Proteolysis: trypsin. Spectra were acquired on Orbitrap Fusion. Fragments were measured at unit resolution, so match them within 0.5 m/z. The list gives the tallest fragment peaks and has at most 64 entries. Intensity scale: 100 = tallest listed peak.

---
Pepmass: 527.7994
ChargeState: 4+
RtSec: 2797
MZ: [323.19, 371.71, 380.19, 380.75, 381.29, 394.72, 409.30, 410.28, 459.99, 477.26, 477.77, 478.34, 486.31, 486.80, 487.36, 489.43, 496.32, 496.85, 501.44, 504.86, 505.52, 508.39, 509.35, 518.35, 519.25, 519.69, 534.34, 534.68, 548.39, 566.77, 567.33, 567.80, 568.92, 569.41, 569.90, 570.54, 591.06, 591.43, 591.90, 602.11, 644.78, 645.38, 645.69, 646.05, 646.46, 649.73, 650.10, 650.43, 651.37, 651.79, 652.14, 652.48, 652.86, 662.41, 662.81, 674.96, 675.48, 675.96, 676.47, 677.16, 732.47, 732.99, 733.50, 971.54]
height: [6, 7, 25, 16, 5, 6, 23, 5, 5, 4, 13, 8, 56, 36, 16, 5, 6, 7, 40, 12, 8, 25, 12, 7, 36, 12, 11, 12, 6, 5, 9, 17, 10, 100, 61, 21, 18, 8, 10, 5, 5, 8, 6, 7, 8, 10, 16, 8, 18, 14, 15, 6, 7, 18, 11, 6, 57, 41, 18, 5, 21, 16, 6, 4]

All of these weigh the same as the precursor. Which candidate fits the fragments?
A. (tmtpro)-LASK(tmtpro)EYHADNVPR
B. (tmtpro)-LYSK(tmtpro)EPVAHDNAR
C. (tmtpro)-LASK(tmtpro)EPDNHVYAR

C, i.e. (tmtpro)-LASK(tmtpro)EPDNHVYAR.

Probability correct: 0.99
Fragment ions:
* 409.30 = y3
* 508.39 = y4
* 645.38 = y5
* 323.19 = y5^2
* 380.19 = y6^2
* 971.54 = y8
* 486.31 = y8^2
* 489.43 = b2
* 504.86 = b4^2
* 569.41 = b5^2
* 675.48 = b7^2
* 732.47 = b8^2
* 548.39 = a3
* 410.28 = y3 13C